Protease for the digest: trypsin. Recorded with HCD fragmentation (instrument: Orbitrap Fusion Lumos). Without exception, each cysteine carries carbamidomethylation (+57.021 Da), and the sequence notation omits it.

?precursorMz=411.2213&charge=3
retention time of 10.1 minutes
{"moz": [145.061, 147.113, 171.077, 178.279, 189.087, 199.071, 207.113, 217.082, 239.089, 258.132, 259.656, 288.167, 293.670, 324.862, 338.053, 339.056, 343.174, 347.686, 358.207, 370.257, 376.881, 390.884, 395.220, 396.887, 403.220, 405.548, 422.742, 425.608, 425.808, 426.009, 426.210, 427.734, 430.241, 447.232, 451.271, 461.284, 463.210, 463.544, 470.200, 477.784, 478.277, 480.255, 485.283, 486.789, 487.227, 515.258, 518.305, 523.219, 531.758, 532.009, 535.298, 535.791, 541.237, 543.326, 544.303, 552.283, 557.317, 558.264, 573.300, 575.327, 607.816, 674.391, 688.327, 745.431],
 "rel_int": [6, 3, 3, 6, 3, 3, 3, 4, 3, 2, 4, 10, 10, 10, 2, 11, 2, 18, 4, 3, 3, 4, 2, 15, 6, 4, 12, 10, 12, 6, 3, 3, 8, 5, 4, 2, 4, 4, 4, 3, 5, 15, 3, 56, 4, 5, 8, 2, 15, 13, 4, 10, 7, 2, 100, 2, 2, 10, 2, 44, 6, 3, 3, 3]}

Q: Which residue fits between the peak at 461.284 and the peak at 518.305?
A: The difference is 57.021, which corresponds to glycine (G), residue mass 57.021.

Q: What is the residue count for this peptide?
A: Residues: 12.

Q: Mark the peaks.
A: {"147.11": "y_1 +K", "461.28": "y_4 +ARS", "518.31": "y_5 +G", "259.66": "y_5(2+)", "575.33": "y_6 +G", "288.17": "y_6(2+)", "674.39": "y_7 +V", "745.43": "y_8 +A", "451.27": "y_9(2+) +R", "486.79": "y_10(2+) +A", "324.86": "y_10(3+)", "544.30": "y_11(2+) +D", "145.06": "b_1 +(+43.01)-T", "487.23": "b_4 +DAR", "558.26": "b_5 +A", "557.32": "y_6-H2O", "477.78": "y_10-H2O(2+)", "478.28": "y_10-NH3(2+)", "535.30": "y_11-H2O(2+)", "535.79": "y_11-NH3(2+)", "470.20": "b_4-NH3", "541.24": "b_5-NH3", "405.55": "prec-NH3(3+)", "343.17": "internal DAR"}

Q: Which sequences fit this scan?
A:
* (+43.01)-TDARAVGGARSK: fairly high, 90%